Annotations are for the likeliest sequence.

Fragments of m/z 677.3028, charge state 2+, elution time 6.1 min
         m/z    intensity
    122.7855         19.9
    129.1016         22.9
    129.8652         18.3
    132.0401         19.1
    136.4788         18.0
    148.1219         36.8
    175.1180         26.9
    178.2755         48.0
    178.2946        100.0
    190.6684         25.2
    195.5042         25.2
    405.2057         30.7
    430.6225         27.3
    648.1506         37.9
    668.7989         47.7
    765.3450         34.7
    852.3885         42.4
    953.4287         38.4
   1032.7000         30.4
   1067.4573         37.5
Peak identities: 175.1180 = y1+; 765.3450 = y7+; 852.3885 = y8+; 953.4287 = y9+; 1067.4573 = y10+; 668.7989 = prec-NH3++
ID: ASQNTSSSNNSTR, good
Chemical formula: C49H84N20O25
Calculated monoisotopic mass: 1352.5916 Da
Precursor error: -0.4 ppm
Share of listed intensity explained: 33%
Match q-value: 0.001
Source protein: Zinc finger RNA-binding protein (Zfr, O88532)
Residues the ladder does not order: A1-Q3, S7-T12

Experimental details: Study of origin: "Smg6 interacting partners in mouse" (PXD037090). The sample under study is from Mus musculus. Experimental condition: material: chromatoid body from testis; genotype: control (Smg6 floxed, Ngn3-Cre negative); extract: DDX4 immunoprecipitation (chromatoid body isolation). Enzyme: trypsin. Fragmentation by HCD; spectra measured on LTQ Orbitrap Elite.